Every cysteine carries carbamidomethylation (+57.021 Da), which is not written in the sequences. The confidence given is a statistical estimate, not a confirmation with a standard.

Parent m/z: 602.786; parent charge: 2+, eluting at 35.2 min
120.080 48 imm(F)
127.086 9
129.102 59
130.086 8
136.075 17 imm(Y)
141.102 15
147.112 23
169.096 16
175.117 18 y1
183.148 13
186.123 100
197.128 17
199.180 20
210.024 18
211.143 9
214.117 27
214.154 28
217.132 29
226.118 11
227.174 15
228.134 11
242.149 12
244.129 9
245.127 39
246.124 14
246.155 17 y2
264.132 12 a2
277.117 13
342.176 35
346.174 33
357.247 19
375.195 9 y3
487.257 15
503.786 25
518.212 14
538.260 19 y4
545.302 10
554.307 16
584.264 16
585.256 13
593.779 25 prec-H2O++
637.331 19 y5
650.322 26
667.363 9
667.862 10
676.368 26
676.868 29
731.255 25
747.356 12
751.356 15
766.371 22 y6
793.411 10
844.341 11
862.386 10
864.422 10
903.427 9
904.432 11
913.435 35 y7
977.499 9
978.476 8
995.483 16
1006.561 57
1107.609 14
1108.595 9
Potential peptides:
#1 QYFEVYEAR, probability 99%
Modified residues: none
Elemental formula: C56H77N13O17
Matched intensity: 19%
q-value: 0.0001
Organism: Caenorhabditis elegans
Measured neutral mass: 1203.557 Da
Residues the ladder does not order: Q1-Y2

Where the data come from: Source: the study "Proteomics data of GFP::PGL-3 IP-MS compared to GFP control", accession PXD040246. The sample was obtained from Caenorhabditis elegans. Peptides were produced with trypsin as the protease. The mass spectrometer used was Orbitrap Exploris 480, with HCD as the fragmentation method.